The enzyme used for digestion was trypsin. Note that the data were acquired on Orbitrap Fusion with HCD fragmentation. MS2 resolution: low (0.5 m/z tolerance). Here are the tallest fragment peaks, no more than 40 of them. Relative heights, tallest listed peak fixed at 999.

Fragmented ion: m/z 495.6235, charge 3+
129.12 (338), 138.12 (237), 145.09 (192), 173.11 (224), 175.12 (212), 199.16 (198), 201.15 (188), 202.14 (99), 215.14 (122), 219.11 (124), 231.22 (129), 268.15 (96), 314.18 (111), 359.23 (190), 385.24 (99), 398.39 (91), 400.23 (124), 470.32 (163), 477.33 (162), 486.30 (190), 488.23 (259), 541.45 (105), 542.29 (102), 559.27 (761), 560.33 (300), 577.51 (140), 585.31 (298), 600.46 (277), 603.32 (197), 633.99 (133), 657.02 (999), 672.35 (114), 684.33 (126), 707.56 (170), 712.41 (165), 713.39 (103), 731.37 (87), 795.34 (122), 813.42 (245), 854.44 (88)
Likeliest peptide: ATLVRGNTLAELAR (prob. 99%)
Chemical formula: C63H113N21O20
Calculated monoisotopic mass: 1483.8471 Da
Mass error: +1.1 ppm
Cleavages seen: 10 of 13
Neutral mass: 1483.849 Da
Matched peaks: 145.09 = a2, 173.11 = b2, 175.12 = y1, 268.15 = b3-H2O, 359.23 = y3, 385.24 = b4, 398.39 = b8-H2O++, 488.23 = y4, 559.27 = y5, 560.33 = y5 isotope, 600.46 = y11++, 657.02 = y12++, 672.35 = y6, 707.56 = y13++, 712.41 = b7, 813.42 = b8